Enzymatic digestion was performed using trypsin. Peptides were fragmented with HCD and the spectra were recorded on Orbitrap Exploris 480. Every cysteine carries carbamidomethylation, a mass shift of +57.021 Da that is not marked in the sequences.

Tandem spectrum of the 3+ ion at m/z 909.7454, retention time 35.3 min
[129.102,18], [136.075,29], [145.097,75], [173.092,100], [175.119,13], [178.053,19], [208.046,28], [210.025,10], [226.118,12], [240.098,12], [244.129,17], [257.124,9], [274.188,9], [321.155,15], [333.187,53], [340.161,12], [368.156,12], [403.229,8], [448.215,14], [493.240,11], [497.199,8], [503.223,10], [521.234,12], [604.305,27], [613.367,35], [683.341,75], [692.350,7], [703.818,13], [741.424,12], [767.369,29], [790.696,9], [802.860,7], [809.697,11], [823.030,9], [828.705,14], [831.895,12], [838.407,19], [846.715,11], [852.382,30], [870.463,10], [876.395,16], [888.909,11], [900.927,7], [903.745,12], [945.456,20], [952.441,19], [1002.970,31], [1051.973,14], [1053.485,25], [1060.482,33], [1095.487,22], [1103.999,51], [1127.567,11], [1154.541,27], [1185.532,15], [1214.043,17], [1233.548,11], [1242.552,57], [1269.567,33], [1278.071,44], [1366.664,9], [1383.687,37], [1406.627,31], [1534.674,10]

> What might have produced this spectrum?
TAAGGYSDDINKQHDTTNAYGVDTGR - 99%

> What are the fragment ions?
imm(Y) (136.075); a2 (145.097); b2 (173.092); y1 (175.119); b3-18 (226.118); b3 (244.129); internal AAGG (257.124); y3 (333.187); b5-18 (340.161); y4 (448.215); a6 (493.240); b6-18 (503.223); b6 (521.234); y6 (604.305); y13(2+) (703.818); y7 (767.369); y23(3+) (828.705); y15(2+) (831.895); y8 (838.407); y24(3+) (852.382); y16(2+) (888.909); prec-18(3+) (903.745); y17(2+) (945.456); y9 (952.441); y18(2+) (1002.970); y19-17(2+) (1051.973); y10 (1053.485); y19(2+) (1060.482); y20-17(2+) (1095.487); y20(2+) (1103.999); y11 (1154.541); y21(2+) (1185.532); y22(2+) (1214.043); y23-18(2+) (1233.548); y23(2+) (1242.552); y12 (1269.567); y24(2+) (1278.071); y13 (1406.627); y14 (1534.674)